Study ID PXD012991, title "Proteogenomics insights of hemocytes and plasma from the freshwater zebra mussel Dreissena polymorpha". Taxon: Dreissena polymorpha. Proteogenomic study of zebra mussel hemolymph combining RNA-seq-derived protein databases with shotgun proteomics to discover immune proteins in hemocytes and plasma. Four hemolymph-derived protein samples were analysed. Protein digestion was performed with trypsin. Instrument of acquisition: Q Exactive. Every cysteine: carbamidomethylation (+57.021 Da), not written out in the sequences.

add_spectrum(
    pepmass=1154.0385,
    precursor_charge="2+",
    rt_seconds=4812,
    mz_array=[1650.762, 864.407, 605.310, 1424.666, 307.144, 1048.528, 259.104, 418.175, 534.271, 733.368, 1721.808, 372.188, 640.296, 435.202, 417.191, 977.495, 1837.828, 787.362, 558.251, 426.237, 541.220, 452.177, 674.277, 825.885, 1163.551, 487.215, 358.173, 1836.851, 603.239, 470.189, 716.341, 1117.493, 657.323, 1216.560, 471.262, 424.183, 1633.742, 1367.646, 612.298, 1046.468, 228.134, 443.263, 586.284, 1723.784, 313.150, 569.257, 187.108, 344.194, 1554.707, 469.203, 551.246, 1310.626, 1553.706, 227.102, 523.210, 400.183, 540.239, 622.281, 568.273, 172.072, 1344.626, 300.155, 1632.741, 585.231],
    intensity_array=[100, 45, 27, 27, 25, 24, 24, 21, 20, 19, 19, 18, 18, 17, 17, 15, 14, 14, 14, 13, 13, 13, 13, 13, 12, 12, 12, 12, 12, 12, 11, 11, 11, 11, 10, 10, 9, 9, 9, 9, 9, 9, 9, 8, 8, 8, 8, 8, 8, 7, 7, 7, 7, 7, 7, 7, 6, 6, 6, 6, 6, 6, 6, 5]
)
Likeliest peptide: VSGNLDAPEGGFDAIMQAVQCK, probability 0.99
Mods: only the fixed ones
Monoisotopic mass: 2306.0671 Da
Precursor mass error: -2.0 ppm
Intensity explained: 72%
Bond coverage: 18 of 21
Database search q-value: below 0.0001
Precursor neutral mass: 2306.062 Da
Ion assignments: 307.14 [y2] | 435.20 [y3] | 534.27 [y4] | 605.31 [y5] | 733.37 [y6] | 864.41 [y7] | 977.50 [y8] | 1048.53 [y9] | 1163.55 [y10] | 1310.63 [y11] | 1367.65 [y12] | 1424.67 [y13] | 1553.71 [y14] | 1650.76 [y15] | 825.89 [y15 2+] | 1721.81 [y16] | 187.11 [b2] | 358.17 [b4] | 471.26 [b5] | 586.28 [b6] | 657.32 [b7] | 417.19 [y3-H2O] | 418.18 [y3-NH3] | 716.34 [y6-NH3] | 1632.74 [y15-H2O] | 1633.74 [y15-NH3] | 568.27 [b6-H2O] | 569.26 [b6-NH3] | 640.30 [b7-NH3] | 443.26 [a5] | 172.07 [internal GN] | 227.10 [internal PE] | 228.13 [internal NL] | 259.10 [internal SGN] | 300.16 [internal LDA] | 372.19 [internal SGNL] | 400.18 [internal GNLD] | 603.24 [internal PEGGFD] | 1554.71 [y14 M+1]